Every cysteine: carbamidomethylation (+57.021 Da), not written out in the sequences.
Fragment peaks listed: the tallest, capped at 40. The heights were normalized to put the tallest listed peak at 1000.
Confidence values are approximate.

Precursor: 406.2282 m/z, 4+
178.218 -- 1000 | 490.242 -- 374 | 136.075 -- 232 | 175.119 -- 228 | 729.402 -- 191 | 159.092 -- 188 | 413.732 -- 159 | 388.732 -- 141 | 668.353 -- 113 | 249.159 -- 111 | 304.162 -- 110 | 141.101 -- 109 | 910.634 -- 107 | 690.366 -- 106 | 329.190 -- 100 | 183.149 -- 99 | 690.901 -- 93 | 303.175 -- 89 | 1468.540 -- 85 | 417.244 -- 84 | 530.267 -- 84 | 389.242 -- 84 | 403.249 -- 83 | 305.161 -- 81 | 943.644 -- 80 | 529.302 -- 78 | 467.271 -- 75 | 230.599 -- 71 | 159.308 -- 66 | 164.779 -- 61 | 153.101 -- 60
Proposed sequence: K[+114.0429]HSRPIVTVWER (prob. 90%)
Calculated monoisotopic mass: 1620.8849 Da
Error: -0.7 ppm
Intensity explained: 24%
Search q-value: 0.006
From protein: Regulation of nuclear pre-mRNA domain-containing protein 1A (RPRD1A, Q96P16)
Position in protein: 35-46
Organism: Homo sapiens
Residues whose order the peaks leave open: K1-I6, T8-V9
Labelled peaks: imm(W) = 159.092, y1 = 175.119, y2 = 304.162, b6++ = 417.244, y3 = 490.242, y5 = 690.366

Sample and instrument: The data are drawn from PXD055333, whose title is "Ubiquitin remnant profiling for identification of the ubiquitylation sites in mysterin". The sample material stems from Homo sapiens. Recorded for this sample: strain: HEK293T; material: cells; genotype: mysterin wild type overexpression; extract: K-ε-GG ubiquitin remnant peptide enrichment. Digest: trypsin. These are HCD spectra acquired on Orbitrap Fusion Lumos.